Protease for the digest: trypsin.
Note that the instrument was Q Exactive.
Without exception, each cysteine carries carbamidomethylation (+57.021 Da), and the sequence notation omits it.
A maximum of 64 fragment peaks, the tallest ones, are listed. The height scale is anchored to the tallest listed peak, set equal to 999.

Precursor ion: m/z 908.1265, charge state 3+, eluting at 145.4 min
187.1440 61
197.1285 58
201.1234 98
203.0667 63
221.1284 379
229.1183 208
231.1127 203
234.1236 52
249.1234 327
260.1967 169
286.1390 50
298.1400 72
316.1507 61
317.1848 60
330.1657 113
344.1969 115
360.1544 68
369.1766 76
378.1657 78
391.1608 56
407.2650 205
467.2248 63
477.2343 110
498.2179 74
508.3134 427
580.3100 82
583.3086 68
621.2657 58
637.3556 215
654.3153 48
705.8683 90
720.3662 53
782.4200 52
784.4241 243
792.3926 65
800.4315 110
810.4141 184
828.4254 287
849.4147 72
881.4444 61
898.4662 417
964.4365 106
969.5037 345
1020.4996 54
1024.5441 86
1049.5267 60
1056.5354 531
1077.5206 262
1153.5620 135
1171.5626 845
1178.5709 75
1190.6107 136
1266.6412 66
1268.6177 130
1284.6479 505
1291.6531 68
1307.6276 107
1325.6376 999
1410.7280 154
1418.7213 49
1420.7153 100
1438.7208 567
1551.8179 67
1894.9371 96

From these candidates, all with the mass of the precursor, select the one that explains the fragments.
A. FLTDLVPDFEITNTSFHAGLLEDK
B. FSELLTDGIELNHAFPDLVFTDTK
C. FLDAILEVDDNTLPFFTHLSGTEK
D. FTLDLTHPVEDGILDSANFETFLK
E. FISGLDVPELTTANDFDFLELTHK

D
Match counts for b and y ions: 1 for A, 2 for B, 0 for C, 19 for D and 0 for E.

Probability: 99%
Peak identities: 197.1285 -> PV internal; 201.1234 -> LD-28 internal; 203.0667 -> DS internal; 221.1284 -> a_2; 229.1183 -> LD internal; 231.1127 -> b_2-18; 249.1234 -> b_2; 260.1967 -> y_2; 286.1390 -> DGI internal; 298.1400 -> LDS-18 internal; 316.1507 -> LDS internal; 330.1657 -> TLD internal; 344.1969 -> b_3-18; 360.1544 -> FET-18 internal; 378.1657 -> FET internal; 391.1608 -> NFE internal; 407.2650 -> y_3; 467.2248 -> DLTH internal; 477.2343 -> b_4; 498.2179 -> PVEDG internal; 508.3134 -> y_4; 637.3556 -> y_5; 654.3153 -> b_12-18^2+; 784.4241 -> y_6; 800.4315 -> a_7; 810.4141 -> b_7-18; 828.4254 -> b_7; 881.4444 -> y_7-17; 898.4662 -> y_7; 969.5037 -> y_8; 1024.5441 -> b_9; 1056.5354 -> y_9; 1153.5620 -> y_10-18; 1171.5626 -> y_10; 1266.6412 -> y_11-18; 1268.6177 -> b_11; 1284.6479 -> y_11; 1307.6276 -> b_12-18; 1325.6376 -> b_12; 1410.7280 -> a_13; 1420.7153 -> b_13-18; 1438.7208 -> b_13; 1551.8179 -> b_14; 1894.9371 -> y_17